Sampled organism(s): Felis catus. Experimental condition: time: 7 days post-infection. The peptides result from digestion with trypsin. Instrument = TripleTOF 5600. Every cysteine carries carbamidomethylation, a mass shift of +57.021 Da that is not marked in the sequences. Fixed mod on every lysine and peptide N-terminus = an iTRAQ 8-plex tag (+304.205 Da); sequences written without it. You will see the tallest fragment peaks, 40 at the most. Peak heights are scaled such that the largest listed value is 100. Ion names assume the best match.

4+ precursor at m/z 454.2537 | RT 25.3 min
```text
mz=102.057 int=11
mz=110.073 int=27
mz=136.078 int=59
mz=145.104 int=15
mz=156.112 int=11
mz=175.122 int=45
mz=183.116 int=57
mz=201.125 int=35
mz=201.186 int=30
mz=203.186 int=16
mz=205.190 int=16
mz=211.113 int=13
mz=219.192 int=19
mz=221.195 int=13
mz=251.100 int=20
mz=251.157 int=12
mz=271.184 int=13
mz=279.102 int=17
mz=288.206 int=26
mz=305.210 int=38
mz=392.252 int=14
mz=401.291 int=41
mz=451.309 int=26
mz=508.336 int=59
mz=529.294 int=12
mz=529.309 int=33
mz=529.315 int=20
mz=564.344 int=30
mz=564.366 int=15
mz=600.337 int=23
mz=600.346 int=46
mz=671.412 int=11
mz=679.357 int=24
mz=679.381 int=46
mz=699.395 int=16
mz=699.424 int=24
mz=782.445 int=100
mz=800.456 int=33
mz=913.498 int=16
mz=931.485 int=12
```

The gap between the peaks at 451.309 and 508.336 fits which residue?
Observed difference: 57.027. Matching residue: glycine (G). Residue mass: 57.021.

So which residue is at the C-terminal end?
Lysine (K)

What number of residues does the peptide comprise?
Residues: 11.

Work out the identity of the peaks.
{"Imm-H": 110.073, "tag ion": 305.210, "b1": 392.252, "y1": 451.309, "y2": 508.336, "b2": 529.309, "b3": 600.337, "a4": 671.412, "b4": 699.395, "b5-18": 782.445, "b5": 800.456, "b6-18": 913.498, "b6": 931.485}

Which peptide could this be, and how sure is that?
* SHAVTMFEVGK | 0.99

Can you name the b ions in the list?
b1, b2, b3, b4, b5 and b6.